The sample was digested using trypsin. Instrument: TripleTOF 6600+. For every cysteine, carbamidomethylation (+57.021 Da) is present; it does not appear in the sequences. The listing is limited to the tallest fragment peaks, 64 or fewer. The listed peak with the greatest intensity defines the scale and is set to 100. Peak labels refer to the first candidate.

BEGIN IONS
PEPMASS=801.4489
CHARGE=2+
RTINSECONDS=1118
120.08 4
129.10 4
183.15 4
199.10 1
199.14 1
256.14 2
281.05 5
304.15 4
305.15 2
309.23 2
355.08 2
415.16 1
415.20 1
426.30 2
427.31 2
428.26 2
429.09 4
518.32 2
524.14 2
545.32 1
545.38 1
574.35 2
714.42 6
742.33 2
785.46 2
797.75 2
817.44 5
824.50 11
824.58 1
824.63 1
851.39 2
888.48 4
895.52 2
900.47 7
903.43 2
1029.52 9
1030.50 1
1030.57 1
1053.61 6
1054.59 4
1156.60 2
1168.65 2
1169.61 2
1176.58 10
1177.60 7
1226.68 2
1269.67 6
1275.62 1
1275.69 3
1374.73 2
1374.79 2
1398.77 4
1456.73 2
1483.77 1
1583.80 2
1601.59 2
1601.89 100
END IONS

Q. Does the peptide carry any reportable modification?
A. No reportable modification.

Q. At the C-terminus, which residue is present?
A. It is lysine (K).

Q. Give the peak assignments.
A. 714.42 is y_8, 785.46 is y_9 +A, 900.47 is y_10 +D, 1029.52 is y_11 +E, 1176.58 is y_12 +F, 1374.73 is y_14 +VV, 426.30 is b_4, 817.44 is b_7 +FED, 888.48 is b_8 +A, 1226.68 is b_12, 1398.77 is b_14 +TA, 129.10 is y_1-H2O, 309.23 is b_3-H2O, 1601.89 is precursor, 120.08 is Imm-F

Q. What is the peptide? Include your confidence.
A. KVVVFEDAPAGITAGK
Chance of being right: 99%

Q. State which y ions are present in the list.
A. y8, y9, y10, y11, y12 and y14.

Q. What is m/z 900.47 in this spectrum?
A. Assignment for m/z 900.47: y_10, i.e. the last 10 residues (DAPAGITAGK), charge 1+.